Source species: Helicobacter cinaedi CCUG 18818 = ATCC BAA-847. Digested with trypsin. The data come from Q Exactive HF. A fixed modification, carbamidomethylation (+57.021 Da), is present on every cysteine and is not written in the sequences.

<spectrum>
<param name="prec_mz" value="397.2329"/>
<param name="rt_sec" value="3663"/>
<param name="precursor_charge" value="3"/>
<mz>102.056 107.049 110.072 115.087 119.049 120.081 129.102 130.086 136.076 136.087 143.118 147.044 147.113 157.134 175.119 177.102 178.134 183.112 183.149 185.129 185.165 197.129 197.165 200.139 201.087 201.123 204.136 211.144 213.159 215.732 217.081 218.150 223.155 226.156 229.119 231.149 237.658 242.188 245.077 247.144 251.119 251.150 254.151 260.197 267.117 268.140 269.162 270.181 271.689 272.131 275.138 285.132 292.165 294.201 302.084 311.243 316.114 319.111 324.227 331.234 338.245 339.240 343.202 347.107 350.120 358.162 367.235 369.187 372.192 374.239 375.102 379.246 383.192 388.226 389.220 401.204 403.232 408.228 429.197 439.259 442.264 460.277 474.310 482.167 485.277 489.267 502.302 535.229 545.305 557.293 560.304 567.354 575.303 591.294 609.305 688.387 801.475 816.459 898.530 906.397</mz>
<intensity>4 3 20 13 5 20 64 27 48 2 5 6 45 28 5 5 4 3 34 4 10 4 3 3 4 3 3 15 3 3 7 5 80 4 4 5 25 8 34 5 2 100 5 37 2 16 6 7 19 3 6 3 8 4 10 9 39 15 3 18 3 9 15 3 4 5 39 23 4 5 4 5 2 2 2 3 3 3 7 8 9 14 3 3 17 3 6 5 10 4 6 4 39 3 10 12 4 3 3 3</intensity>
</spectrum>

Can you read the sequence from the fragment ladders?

The neutral mass of the precursor (m/z 397.2329, 3+) is 1188.677 Da.

y series from the C-terminal end, starting value H2O + H+ (19.018):
y1 147.113: +128.095 = K
y2 260.197: +113.084 = L/I
y3 331.234: +71.037 = A
y4 460.277: +129.043 = E
y5 575.303: +115.026 = D
y6 688.387: +113.084 = L/I
y7 801.475: +113.088 = L/I
y8 898.530: +97.055 = P
Mass difference, last y ion to MH+: 291.15 = possibly K + Y

b series from the N-terminal end, starting value H+ (1.007):
b2 292.165: +291.158 = possibly K + Y
b3 389.220: +97.055 = P
b4 502.302: +113.082 = L/I

Result: (291.158 Da)PLLDEALK, incomplete where a mass is shown. Mass does not tell L from I, so L stands for either.

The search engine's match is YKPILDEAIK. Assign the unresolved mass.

Gap 291.158 -> YK (291.158)
The peptide's calculated mass is 1188.675 Da.

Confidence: almost certain, 99%
Matched peaks:
m/z 147.113: y_1
m/z 260.197: y_2
m/z 331.234: y_3
m/z 460.277: y_4
m/z 575.303: y_5
m/z 688.387: y_6
m/z 801.475: y_7
m/z 898.530: y_8
m/z 292.165: b_2
m/z 389.220: b_3
m/z 502.302: b_4
m/z 129.102: y_1-H2O
m/z 130.086: y_1-NH3
m/z 242.188: y_2-H2O
m/z 442.264: y_4-H2O
m/z 557.293: y_5-H2O
m/z 275.138: b_2-NH3
m/z 372.192: b_3-NH3
m/z 485.277: b_4-NH3
m/z 474.310: a_4
m/z 316.114: internal DEA
m/z 324.227: internal PIL
m/z 339.240: internal KPI
m/z 358.162: internal LDE
m/z 429.197: internal LDEA
m/z 102.056: immonium E
m/z 136.076: immonium Y